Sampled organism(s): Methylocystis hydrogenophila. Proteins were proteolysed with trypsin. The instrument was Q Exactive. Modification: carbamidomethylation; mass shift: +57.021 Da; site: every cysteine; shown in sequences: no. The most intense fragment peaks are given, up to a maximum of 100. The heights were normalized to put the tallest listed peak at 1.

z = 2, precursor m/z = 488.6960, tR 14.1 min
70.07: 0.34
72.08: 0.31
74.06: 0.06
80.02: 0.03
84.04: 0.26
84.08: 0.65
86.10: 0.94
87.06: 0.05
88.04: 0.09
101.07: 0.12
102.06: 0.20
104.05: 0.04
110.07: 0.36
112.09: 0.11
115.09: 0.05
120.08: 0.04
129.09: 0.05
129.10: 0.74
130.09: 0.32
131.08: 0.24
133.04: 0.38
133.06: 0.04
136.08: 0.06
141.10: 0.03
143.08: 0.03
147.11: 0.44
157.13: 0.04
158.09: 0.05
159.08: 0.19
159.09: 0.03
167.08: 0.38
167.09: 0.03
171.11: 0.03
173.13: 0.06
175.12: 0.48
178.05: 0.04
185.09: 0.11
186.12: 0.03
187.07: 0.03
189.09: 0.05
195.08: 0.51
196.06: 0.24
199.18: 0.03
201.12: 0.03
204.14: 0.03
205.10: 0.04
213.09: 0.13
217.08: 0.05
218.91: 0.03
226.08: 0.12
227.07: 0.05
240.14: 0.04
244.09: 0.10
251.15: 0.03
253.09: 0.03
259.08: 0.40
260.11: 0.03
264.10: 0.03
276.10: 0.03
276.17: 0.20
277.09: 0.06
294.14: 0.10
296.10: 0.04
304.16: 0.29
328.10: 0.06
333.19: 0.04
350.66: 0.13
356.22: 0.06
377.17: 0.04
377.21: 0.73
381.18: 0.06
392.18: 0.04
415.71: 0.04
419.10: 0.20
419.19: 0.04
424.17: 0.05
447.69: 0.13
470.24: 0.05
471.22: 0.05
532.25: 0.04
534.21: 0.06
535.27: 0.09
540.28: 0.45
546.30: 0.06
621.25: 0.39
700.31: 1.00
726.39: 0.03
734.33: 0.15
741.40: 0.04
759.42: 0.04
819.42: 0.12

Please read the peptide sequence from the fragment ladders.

Charge 2+ and m/z 488.6960 put the neutral mass of the precursor at 975.377 Da.

Start at 19.018 (water plus a proton) and follow the y series from the C-terminus:
y1 175.12: +156.10 = R
y2 276.17: +101.05 = T
y3 377.21: +101.04 = T
y4 540.28: +163.07 = Y
y5 700.31: +160.03 = C(+57.02)
MH+ - last y ion: 276.07 = a gap that could be E + M(+15.99)

Partial sequence: [276.07]CYTTR.

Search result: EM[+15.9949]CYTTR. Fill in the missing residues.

EM[+15.9949] accounts for the 276.07 gap (calc. 276.078).
Its calculated mass is 975.379 Da, and the precursor gives 975.377.

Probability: 0.99
Labelled peaks: 700.31 y5, 377.21 y3, 175.12 y1, 540.28 y4, 259.08 b2-H2O, 133.04 C(cam) immonium, 84.04 E-H2O immonium, 419.10 b3-H2O, 102.06 a1, 276.17 y2, 213.09 b2-CH4SO, 350.66 y5^2, 112.09 R-NH3 immonium, 74.06 T immonium, 277.09 b2, 136.08 Y immonium, 424.17 y6^2, 158.09 y1-NH3, 104.05 M immonium, 392.18 y6-CH4SO^2